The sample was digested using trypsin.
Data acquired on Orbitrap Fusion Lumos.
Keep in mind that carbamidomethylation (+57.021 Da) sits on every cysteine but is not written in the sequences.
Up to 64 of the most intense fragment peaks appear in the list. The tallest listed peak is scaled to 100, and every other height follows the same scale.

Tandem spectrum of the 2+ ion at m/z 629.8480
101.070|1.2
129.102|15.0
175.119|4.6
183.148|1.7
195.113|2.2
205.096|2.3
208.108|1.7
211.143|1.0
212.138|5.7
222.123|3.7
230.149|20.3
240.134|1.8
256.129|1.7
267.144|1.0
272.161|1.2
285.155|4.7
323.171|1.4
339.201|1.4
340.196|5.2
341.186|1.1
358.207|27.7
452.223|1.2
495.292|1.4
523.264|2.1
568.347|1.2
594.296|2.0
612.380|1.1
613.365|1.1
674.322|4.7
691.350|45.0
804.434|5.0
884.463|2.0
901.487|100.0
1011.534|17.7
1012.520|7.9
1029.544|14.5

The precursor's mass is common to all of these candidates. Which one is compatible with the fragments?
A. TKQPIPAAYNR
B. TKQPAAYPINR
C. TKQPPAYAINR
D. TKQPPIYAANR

Answer: A

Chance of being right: 99%
Ion assignments:
imm. Q: 101.070
y1: 175.119
internal PI-CO: 183.148
internal PI: 211.143
b2-H2O: 212.138
b2: 230.149
internal PAA: 240.134
internal QPI: 339.201
b3-H2O: 340.196
b3: 358.207
y3: 452.223
y4: 523.264
b5: 568.347
y5: 594.296
y6-NH3: 674.322
y6: 691.350
y7: 804.434
y8-NH3: 884.463
y8: 901.487
y9-NH3: 1012.520
y9: 1029.544